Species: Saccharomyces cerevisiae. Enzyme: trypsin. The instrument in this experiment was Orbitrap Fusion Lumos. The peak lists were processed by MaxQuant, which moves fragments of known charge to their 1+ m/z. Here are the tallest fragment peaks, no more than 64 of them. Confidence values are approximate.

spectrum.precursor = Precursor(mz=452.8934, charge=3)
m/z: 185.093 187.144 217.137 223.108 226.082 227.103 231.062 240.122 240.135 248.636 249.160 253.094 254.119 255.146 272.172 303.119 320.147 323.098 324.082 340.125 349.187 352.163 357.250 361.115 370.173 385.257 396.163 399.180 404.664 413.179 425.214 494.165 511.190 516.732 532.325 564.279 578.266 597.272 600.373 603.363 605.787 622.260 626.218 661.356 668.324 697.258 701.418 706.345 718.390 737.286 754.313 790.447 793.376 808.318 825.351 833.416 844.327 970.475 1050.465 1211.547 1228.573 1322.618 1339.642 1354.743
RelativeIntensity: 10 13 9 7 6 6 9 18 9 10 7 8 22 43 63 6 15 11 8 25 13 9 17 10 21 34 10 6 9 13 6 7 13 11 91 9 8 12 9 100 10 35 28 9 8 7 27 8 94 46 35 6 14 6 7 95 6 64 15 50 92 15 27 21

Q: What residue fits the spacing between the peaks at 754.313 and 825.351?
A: With a residue mass of 71.037, alanine (A) matches the gap of 71.038.

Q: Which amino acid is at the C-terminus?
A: The residue is arginine (R).

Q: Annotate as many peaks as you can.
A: 272.17 y2+, 385.26 y3+, 532.33 y4+, 603.36 y5+, 718.39 y6+, 833.42 y7+, 970.48 y8+, 1228.57 y11+, 320.15 b6++, 754.31 b7+, 825.35 b8+, 413.18 b8++, 1211.55 y11-NH3+, 605.79 y11-H2O++, 255.15 b3-H2O+, 370.17 b4-NH3+, 254.12 b5-NH3++, 622.26 b6-NH3+, 737.29 b7-NH3+, 808.32 b8-NH3+, 404.66 b8-NH3++, 231.06 int. DD, 253.09 int. HD, 396.16 int. GSNH

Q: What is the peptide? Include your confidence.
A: {"KGSNHDDAFLPR": 0.99}

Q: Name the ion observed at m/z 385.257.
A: The signal at m/z 385.257 is annotated y3+: the last 3 residues (LPR), charge 1+.

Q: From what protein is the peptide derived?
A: Uncharacterized protein YPR148C (YPR148C, Q06523), residues 135 to 146.

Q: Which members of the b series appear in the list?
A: b6, b7 and b8.